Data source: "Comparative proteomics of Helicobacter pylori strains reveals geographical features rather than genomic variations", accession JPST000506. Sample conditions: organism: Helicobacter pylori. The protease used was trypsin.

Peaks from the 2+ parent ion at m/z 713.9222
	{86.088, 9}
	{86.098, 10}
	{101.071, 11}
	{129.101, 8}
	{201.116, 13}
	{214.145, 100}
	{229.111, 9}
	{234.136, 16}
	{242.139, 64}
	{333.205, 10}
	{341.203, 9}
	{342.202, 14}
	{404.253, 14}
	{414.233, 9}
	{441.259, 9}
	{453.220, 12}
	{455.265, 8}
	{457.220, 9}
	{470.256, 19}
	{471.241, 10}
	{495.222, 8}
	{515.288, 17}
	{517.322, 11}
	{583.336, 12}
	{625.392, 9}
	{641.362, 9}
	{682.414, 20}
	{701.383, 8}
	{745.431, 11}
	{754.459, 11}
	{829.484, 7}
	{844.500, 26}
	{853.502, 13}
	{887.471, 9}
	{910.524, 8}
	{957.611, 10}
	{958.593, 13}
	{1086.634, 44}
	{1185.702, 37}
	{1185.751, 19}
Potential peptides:
#1 (+57.02)-ALVELVEVLAVSK, 70%
Neutral mass: 1425.830 Da
Fragment annotation:
	{86.088, 9} unknown
	{86.098, 10} L/I immonium
	{101.071, 11} a1
	{129.101, 8} y1-H2O
	{201.116, 13} unknown
	{214.145, 100} unknown
	{229.111, 9} unknown
	{234.136, 16} unknown
	{242.139, 64} unknown
	{333.205, 10} y3
	{341.203, 9} unknown
	{342.202, 14} internal LVE
	{404.253, 14} y4
	{414.233, 9} unknown
	{441.259, 9} unknown
	{453.220, 12} unknown
	{455.265, 8} unknown
	{457.220, 9} unknown
	{470.256, 19} b4
	{471.241, 10} internal ELVE
	{495.222, 8} unknown
	{515.288, 17} unknown
	{517.322, 11} y5
	{583.336, 12} b5
	{625.392, 9} unknown
	{641.362, 9} unknown
	{682.414, 20} b6
	{701.383, 8} unknown
	{745.431, 11} y7
	{754.459, 11} unknown
	{829.484, 7} unknown
	{844.500, 26} y8
	{853.502, 13} unknown
	{887.471, 9} unknown
	{910.524, 8} b8
	{957.611, 10} y9
	{958.593, 13} unknown
	{1086.634, 44} y10
	{1185.702, 37} y11
	{1185.751, 19} unknown